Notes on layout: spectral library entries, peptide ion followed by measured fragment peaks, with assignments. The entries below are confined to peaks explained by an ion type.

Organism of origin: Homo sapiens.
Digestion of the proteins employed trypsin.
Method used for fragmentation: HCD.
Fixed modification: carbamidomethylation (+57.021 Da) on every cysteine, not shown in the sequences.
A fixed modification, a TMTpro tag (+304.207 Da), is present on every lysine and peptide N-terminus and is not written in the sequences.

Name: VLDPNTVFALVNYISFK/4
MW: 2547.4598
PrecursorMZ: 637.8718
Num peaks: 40
120.081 527 F immonium
136.075 699 Y immonium
157.133 37 internal AL-28
173.128 44 internal TV-28
185.128 45 internal AL
185.164 36 internal LV-28
191.118 32 internal FA-28
201.123 53 internal TV
212.103 191 internal PN
213.159 30 internal LV
214.118 55 internal VN
219.112 84 internal FA
229.118 63 internal LD
247.144 32 internal VF
250.118 75 internal NY-28
278.113 58 internal NY
295.140 167 internal PNT-18
305.215 98 tag ion
313.150 48 internal PNT
318.181 38 internal VFA
327.203 46 internal LVN
332.197 69 internal FAL
376.289 40 a1
377.181 40 internal VNY
404.284 134 b1
451.321 569 y1
472.772 202 y5-17^2
517.367 154 b2
598.388 231 y2
632.394 999 b3
667.411 30 y3-18
685.421 685 y3
729.446 96 b4
798.505 124 y4
843.488 98 b5
926.527 118 b6-18
944.539 60 b6
961.564 37 y5
1043.605 47 b7
1075.614 38 y6
Match confidence: firm

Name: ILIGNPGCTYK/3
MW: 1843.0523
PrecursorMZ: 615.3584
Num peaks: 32
136.075 193 Y immonium
155.081 256 internal PG
172.072 56 internal GN
212.103 35 internal NP
218.059 35 internal GC
234.090 71 internal CT-28
244.075 27 internal CT-18
262.085 25 internal CT
269.124 24 internal GNP
285.155 32 internal IGN
305.215 272 tag ion
307.696 53 y2^2
315.111 177 internal PGC
390.304 238 a1
416.160 25 internal PGCT
418.299 745 b1
451.321 966 y1
503.388 58 a2
506.265 27 y6-18^2
515.271 116 y6^2
531.383 999 b2
644.466 516 b3
697.424 37 y3-18
701.488 580 b4
715.431 475 y3
787.537 188 a5
815.530 907 b5
857.445 24 y4-18
875.462 123 y4
932.481 164 y5
969.607 67 b7
1029.536 37 y6
Match confidence: firm